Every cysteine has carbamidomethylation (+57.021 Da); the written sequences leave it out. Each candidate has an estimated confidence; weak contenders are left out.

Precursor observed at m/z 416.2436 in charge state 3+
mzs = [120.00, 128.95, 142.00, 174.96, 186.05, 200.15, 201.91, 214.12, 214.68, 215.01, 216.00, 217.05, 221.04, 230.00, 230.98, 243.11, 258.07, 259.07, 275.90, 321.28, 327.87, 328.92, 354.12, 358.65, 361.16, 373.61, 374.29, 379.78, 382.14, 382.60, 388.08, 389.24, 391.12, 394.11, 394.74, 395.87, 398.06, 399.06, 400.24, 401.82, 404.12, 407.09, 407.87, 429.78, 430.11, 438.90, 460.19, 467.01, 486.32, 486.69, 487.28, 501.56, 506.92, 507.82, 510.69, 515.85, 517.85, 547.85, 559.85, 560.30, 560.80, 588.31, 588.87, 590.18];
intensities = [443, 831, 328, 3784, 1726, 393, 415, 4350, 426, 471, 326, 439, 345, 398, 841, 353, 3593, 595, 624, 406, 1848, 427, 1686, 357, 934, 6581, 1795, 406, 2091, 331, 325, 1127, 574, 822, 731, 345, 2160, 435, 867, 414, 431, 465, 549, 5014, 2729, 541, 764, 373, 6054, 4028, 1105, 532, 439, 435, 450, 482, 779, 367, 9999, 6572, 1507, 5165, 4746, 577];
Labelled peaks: y4 (404.12); y8 2+ (394.11); y9 2+ (429.78); y10 2+ (486.32); y11 2+ (559.85); y11 3+ (373.61); y12 2+ (588.31); b2 (128.95); b4 (389.24); b5 (460.19); a4 (361.16); F immonium (120.00)
Top hit: AGFLAAIAKGEAK - 99%
PTMs: none
Molecular formula: C57H95N15O16
Mass error: +0.7 ppm
Bonds covered: 6 of 12
Taxon: Escherichia coli

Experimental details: In terms of species, the sample is from Escherichia coli. Conditions of this sample: material: cells. Digestion of the proteins employed trypsin. For these measurements the instrument was LTQ Orbitrap Elite. The fragment scans are low resolution (about ±0.5 m/z).